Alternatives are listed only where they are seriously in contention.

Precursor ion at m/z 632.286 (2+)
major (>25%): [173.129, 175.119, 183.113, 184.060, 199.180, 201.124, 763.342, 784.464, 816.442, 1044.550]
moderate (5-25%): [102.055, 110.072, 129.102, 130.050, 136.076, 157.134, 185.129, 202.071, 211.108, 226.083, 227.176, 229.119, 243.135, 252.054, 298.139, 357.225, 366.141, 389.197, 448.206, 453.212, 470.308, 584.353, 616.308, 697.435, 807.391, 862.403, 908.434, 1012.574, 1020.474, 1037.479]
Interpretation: ENGTVFYYDR
How sure: confident, 99%
Molecular formula: C57H78N14O19; Backbone bonds with an ion: 5 of 9; Protein match: Probable 3-hydroxyacyl-CoA dehydrogenase (fadN, O32178); Position in protein: 441-450; Taxon: Bacillus subtilis; Observed mass: 1262.557 Da
Annotated peaks: 102.06 a1+, 136.08 immonium Y, 175.12 y1+, 226.08 b2-H2O+, 453.21 y3+, 763.34 y5+, 862.40 y6+, 1020.47 y8+

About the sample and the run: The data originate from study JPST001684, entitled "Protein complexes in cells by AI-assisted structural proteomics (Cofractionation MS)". The sample was sourced from Bacillus subtilis subsp. subtilis str. 168. Sample conditions: strain: 168. Digest: trypsin. The data come from Q Exactive.